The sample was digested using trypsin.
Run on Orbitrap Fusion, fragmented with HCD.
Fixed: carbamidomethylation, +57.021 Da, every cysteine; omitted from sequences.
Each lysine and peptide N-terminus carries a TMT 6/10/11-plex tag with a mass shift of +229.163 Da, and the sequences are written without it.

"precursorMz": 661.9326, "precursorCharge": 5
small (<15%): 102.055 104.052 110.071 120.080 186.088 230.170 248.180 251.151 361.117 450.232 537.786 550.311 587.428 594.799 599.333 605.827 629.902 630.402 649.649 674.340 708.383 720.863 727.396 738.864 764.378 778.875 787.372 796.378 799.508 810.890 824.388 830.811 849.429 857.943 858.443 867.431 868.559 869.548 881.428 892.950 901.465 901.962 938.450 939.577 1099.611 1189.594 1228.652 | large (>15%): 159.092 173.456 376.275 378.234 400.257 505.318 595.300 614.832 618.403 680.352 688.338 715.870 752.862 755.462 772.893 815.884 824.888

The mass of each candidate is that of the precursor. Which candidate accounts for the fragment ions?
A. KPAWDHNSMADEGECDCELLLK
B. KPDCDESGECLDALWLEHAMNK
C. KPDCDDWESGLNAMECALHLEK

C, sequence KPDCDDWESGLNAMECALHLEK. Ion types: b and y; matched: 2 for A, 7 for B and 27 for C.

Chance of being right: 99%
Annotation: y1 (376.275), y2 (505.318), y3 (618.403), y4 (755.462), y4++ (378.234), y6 (939.577), y7 (1099.611), y7++ (550.311), y8 (1228.652), y8++ (614.832), y9++ (680.352), y10++ (715.870), y11++ (772.893), y13++ (857.943), y14++ (901.465), b1 (587.428), b3 (799.508), b3++ (400.257), b5++ (537.786), b6 (1189.594), b6++ (595.300), b7++ (688.338), b8++ (752.862), b9++ (796.378), b10++ (824.888), b11++ (881.428), b12++ (938.450), y8-H2O++ (605.827), y11-NH3++ (764.378), y13-NH3++ (849.429), y14-NH3++ (892.950), b9-H2O++ (787.372), b10-H2O++ (815.884), internal NA (186.088), internal LH (251.151), internal ECA (361.117), imm E (102.055), imm M (104.052), imm H (110.071), imm W (159.092), intact tag (230.170), y13++ 13C (858.443), y14++ 13C (901.962)